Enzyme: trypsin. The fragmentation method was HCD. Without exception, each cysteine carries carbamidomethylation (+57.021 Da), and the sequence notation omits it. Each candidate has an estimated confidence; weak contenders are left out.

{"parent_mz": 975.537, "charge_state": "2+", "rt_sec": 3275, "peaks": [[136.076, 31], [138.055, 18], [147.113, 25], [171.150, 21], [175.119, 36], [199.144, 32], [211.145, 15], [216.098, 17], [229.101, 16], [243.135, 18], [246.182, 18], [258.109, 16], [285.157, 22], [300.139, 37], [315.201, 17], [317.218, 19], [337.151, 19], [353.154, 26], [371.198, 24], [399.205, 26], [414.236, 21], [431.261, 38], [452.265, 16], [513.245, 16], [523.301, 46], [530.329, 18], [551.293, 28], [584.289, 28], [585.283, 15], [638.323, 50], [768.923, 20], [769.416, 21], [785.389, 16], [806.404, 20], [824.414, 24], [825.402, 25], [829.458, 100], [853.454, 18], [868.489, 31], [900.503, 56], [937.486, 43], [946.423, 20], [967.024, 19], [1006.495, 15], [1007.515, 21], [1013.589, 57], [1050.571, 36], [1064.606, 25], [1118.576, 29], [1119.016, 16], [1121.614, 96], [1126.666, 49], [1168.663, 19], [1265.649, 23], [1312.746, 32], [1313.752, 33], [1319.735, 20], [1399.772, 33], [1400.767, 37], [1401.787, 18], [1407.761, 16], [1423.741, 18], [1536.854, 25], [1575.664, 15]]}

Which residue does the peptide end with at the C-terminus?
Lysine [K].

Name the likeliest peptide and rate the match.
VVSQHSWLLAPMAVNAVK
Est. probability: 99%

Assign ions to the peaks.
| m/z | ion |
|---|---|
| 147.113 | y1 |
| 246.182 | y2 |
| 317.218 | y3 |
| 431.261 | y4 |
| 530.329 | y5 |
| 829.458 | y8 |
| 900.503 | y9 |
| 1013.589 | y10 |
| 1126.666 | y11 |
| 1312.746 | y12 |
| 1399.772 | y13 |
| 1536.854 | y14 |
| 768.923 | y14²⁺ |
| 199.144 | b2 |
| 414.236 | b4 |
| 551.293 | b5 |
| 638.323 | b6 |
| 824.414 | b7 |
| 937.486 | b8 |
| 1050.571 | b9 |
| 1121.614 | b10 |
| 806.404 | b7-H2O |
| 171.150 | a2 |
| 523.301 | a5 |
| 967.024 | precursor-NH3²⁺ |
| 216.098 | internal SQ |
| 229.101 | internal PM |
| 285.157 | internal AVN |
| 300.139 | internal APM |
| 353.154 | internal SQH |
| 399.205 | internal PMAV |
| 584.289 | internal PMAVNA |
| 1313.752 | y12+i |
| 1400.767 | y13+i |

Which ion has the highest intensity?
m/z 829.458 is due to y8, that is, the last 8 residues (PMAVNAVK), charge 1+.

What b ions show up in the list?
b2, b4, b5, b6, b7, b8, b9 and b10.

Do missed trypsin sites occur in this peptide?
No site was missed.

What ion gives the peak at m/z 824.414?
Peak at m/z 824.414, assigned b7: the first 7 residues (VVSQHSW), charge 1+.